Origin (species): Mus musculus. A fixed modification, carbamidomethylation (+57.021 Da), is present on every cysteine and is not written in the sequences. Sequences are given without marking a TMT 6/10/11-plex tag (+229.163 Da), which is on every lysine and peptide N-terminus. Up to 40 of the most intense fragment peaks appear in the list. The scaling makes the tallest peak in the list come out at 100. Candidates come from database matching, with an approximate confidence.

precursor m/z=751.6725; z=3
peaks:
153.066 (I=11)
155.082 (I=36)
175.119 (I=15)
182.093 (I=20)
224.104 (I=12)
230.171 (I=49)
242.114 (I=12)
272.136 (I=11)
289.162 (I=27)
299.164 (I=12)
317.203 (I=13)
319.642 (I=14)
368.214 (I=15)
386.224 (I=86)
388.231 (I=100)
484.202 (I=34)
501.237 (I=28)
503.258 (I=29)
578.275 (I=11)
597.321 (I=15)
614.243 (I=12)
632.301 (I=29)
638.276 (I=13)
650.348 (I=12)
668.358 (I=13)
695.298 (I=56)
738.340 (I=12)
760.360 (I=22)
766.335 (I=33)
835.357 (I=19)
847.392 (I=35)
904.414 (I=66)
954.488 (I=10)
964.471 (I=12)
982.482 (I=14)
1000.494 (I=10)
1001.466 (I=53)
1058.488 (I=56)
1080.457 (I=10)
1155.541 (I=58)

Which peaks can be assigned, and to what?
ion	m/z
y(1) +R	175.119
y(3) +GG	289.162
y(4) +V	388.231
y(5) +D	503.258
y(6) +E	632.301
y(7) +Q	760.360
y(8) +S	847.392
y(9) +G	904.414
y(10) +P	1001.466
y(10)^2	501.237
y(11) +G	1058.488
y(12) +P	1155.541
y(12)^2	578.275
b(1) +S	317.203
b(2) +S(ph)	484.202
b(4) +PG	638.276
b(5) +G	695.298
b(6) +A	766.335
y(3)-NH3	272.136
b(2)-H3PO4	386.224
b(5)-H3PO4	597.321
b(6)-H3PO4	668.358
b(7)-H2O	835.357
b(10)-H3PO4	1000.494
b(10)-H2O	1080.457
a(6)	738.340
int PG	155.082
int GSP-H2O	224.104
int GSP	242.114
int PGSQED	614.243
whole tag	230.171

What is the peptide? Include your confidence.
#1 SS(ph)PGGASTGSPGPGSQEDVGGR	very high

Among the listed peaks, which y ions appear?
y1, y3, y4, y5, y6, y7, y8, y9, y10, y11 and y12.

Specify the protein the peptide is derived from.
Microtubule cross-linking factor 1 (Mtcl1, Q3UHU5), residues 276 to 297.

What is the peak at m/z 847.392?
At m/z 847.392: y(8), corresponding to the last 8 residues (SQEDVGGR), charge 1+.

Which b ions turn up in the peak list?
b1, b2, b4, b5 and b6.